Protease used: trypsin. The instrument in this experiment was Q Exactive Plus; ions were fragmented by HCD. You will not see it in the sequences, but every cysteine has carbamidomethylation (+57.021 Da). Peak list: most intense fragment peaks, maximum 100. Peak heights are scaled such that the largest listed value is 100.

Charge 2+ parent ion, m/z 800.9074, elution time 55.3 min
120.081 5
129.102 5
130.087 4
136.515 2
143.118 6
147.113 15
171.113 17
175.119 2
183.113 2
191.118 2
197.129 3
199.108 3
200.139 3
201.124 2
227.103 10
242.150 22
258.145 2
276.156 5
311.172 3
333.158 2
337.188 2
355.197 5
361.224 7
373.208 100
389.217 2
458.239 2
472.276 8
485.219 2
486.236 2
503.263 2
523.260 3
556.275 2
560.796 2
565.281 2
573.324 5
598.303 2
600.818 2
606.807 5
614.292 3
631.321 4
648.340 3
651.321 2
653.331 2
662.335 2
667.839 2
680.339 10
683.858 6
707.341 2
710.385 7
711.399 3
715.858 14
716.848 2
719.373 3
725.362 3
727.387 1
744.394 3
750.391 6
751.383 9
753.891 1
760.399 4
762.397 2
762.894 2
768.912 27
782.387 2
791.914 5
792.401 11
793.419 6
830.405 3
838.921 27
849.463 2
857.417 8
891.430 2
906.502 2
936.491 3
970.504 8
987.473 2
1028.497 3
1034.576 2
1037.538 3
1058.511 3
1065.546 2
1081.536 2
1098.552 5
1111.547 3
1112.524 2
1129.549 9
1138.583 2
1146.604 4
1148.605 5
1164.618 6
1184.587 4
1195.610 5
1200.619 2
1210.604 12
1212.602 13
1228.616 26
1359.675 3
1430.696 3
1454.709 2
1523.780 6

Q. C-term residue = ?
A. Lysine, symbol K.

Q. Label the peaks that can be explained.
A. y3 373.208 | prec-64^2+ 768.912 | b11 1228.616 | b3 242.150 | b2 171.113 | y1 147.113 | y12^2+ 715.858 | y10 1212.602 | b11-18 1210.604 | prec-17^2+ 792.401 | int(PE) 227.103 | y11^2+ 680.339 | y13^2+ 751.383 | b10 1129.549 | y7 857.417 | y4 472.276 | y8 970.504 | y6 710.385 | a4 361.224 | b11-64 1164.618 | a2 143.118 | y7-64 793.419 | y12-64^2+ 683.858 | y10-64 1148.605 | y3-18 355.197 | y1-18 129.102 | immonium F 120.081 | y2 276.156 | y9 1098.552 | y5 573.324 | y10^2+ 606.807 | prec-18^2+ 791.914 | y1-17 130.087 | b6 631.321 | y11-64^2+ 648.340 | y11 1359.675 | b10-18 1111.547 | int(PE-28) 199.108 | y12 1430.696 | b7 744.394 | b6-17 614.292 | y13-64^2+ 719.373 | int(VP) 197.129 | b9 1028.497 | y8-64 906.502 | b4 389.217 | b10-64 1065.546 | y2-18 258.145 | y12-17^2+ 707.341 | b5 503.263 | b10-18^2+ 556.275 | b8 891.430 | b10^2+ 565.281 | a11 1200.619 | int(TV-18) 183.113 | int(M(+15.99)HTV) 485.219 | int(AFN) 333.158 | b13 1454.709 | b10-17 1112.524 | y9-17 1081.536 | b5-17 486.236 | int(TV) 201.124 | b7-17 727.387

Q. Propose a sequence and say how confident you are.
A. VAAFNQIM(+15.99)HTVPEK
P(correct): 90%